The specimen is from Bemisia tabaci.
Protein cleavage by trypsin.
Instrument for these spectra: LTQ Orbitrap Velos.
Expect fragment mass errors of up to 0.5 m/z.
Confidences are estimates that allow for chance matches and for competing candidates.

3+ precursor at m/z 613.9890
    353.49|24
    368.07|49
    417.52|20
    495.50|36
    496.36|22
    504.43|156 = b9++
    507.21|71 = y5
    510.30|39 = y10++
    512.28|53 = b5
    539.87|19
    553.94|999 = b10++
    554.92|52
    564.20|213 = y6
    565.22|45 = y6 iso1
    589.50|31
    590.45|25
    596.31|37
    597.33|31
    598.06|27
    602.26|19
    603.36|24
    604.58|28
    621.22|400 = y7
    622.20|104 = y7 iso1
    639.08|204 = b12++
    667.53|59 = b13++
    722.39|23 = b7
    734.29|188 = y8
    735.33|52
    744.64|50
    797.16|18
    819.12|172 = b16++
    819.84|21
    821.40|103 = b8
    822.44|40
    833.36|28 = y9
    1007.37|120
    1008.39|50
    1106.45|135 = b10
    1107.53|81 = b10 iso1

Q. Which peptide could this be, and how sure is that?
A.
- VPTDVPIVWVLGGPGC[Methylthio]GK (very high, 99%)